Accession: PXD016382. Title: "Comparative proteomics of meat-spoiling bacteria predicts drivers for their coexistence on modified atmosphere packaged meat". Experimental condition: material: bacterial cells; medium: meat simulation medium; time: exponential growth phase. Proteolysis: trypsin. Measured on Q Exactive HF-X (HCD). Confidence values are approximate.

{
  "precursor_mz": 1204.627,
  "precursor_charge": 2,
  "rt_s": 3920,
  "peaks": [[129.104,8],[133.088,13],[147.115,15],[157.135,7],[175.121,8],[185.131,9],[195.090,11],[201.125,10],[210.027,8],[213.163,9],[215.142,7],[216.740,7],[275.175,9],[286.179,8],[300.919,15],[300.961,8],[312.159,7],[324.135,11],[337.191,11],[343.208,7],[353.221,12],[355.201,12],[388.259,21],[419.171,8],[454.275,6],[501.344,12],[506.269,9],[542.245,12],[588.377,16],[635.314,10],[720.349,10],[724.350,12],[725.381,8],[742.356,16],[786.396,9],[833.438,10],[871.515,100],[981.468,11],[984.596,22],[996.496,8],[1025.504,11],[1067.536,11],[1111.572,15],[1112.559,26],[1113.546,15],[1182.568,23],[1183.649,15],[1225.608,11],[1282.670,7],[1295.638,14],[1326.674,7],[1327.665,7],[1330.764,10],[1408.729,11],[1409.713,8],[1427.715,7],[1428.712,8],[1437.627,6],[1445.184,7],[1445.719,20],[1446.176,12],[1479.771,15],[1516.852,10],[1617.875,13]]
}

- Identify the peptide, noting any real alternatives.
  - AITSVDGM[Oxidation]TADFAQLPWSLLQK, secure, 99%

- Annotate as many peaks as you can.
  147.12: y1; 275.18: y2; 388.26: y3; 501.34: y4; 588.38: y5; 871.52: y7; 984.60: y8; 1330.76: y11; 1617.88: y14; 1112.56: y20^2+; 185.13: b2; 286.18: b3; 129.10: y1-H2O; 355.20: b4-H2O; 157.14: a2

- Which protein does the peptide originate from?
  GMP synthase [glutamine-hydrolyzing] (guaA, A0AB35FZ54, Leuconostoc gelidum), residues 465 to 486; it is shared, with other genes numbering 1.

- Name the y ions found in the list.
  y1, y2, y3, y4, y5, y7, y8, y11, y14 and y20.